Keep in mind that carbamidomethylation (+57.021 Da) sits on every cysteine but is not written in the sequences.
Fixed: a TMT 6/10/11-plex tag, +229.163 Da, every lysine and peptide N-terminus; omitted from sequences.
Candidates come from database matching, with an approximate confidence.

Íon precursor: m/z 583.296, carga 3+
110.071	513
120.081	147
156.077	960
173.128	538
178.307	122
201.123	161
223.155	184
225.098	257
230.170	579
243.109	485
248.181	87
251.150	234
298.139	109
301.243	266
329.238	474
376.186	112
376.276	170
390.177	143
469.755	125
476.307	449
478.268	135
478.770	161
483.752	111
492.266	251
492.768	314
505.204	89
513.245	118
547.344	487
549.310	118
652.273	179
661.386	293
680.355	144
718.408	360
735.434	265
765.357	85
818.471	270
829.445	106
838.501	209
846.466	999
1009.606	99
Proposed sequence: VFANGQHLFDFSH, probability 99%
Mods: only the fixed ones | Formula: C79[13C]4H115N20[15N]O21 | From protein: Galectin-4 (Lgals4, Q8K419) | Protein positions: 290-302 | Termini: one end was not made by the enzyme
Peaks accounted for: 110.071 immonium H; 120.081 immonium F; 156.077 y1; 223.155 internal-HL-CO; 225.098 y2-H2O; 230.170 intact tag; 243.109 y2; 251.150 internal-HL; 301.243 a1; 329.238 b1; 376.186 internal-LFD; 390.177 y3; 476.307 b2; 483.752 b7-NH3^2; 492.266 b7^2; 505.204 y4; 513.245 internal-HLFD; 547.344 b3; 652.273 y5; 661.386 b4; 718.408 b5; 765.357 y6; 818.471 a6; 829.445 b6-NH3; 846.466 b6

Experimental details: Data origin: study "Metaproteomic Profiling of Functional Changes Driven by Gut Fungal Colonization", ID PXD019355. The sample was prepared from Mus musculus. Sample conditions: material: jejunal tissue. Proteolysis: trypsin. Precursors were fragmented using HCD; instrument: Orbitrap Fusion Lumos.